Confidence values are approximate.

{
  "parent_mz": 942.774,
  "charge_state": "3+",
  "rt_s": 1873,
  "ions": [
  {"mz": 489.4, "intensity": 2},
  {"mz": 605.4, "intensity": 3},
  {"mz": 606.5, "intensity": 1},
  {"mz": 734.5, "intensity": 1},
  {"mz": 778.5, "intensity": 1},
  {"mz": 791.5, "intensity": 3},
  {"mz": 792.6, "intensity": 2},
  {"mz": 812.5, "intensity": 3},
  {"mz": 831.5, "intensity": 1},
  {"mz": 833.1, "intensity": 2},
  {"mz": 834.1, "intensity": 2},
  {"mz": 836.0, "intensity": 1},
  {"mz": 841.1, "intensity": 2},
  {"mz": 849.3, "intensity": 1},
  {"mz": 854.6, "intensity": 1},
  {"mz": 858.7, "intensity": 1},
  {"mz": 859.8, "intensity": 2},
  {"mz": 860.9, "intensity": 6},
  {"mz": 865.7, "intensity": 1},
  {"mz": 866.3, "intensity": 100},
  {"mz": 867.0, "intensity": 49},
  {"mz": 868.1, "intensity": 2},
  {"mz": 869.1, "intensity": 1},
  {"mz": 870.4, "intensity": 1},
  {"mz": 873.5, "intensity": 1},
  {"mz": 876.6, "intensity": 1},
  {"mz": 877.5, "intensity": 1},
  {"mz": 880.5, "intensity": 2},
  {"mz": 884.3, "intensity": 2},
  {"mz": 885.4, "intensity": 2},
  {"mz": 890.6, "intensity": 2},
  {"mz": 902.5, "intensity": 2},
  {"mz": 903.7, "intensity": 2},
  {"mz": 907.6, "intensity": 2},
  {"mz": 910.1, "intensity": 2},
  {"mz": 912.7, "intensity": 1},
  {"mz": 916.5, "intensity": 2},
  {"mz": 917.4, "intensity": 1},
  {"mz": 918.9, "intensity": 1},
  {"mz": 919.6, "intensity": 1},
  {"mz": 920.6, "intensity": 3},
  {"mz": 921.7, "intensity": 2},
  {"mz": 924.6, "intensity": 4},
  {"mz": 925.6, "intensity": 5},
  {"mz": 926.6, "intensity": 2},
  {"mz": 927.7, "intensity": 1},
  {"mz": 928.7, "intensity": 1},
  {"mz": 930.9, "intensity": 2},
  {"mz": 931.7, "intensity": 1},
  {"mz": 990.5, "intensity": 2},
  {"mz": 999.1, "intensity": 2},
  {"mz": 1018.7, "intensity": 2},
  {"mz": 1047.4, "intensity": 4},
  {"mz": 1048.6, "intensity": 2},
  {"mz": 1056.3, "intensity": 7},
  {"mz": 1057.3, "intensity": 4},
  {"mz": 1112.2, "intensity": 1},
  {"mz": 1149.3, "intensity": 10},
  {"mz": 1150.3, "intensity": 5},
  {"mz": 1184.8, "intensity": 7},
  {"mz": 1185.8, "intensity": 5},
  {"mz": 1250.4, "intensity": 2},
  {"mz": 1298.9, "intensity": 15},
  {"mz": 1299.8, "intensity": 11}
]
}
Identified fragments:
ion	m/z
y5	605.4
y7	791.5
y19^2	999.1
y20^2	1056.3
y21^2	1149.3
y22^2	1184.8
y24^2	1298.9
y8-17	902.5
y18-18^2	925.6
y5 M+1	606.5
y7 M+1	792.6
Proposed sequence: TEPMAWNETADLGLDIGAQGEPLGYR, carrying a sodium ion in place of a proton (+21.982 Da) at an undetermined site
Confidence: strong, 90%
Source protein: Catenin beta-1 (CTNNB1, P35222); Residues: 685-710; Taxon: Homo sapiens; Precursor neutral mass: 2825.300 Da

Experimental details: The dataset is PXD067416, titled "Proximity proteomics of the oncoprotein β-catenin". Organism(s): Homo sapiens. Conditions of this sample: strain: HEK293T; material: cells, streptavidin pull-down of biotinylated proteins; genotype: BioID-CTNNB1 fusion, transient; treatment: biotin; dose: 50 µM biotin; time: 18 h biotin labelling; medium: DMEM with 10% fetal bovine serum. Protein cleavage by trypsin. Setup: LTQ Orbitrap Velos, CID. Fragment masses are of low resolution, good to about 0.5 m/z.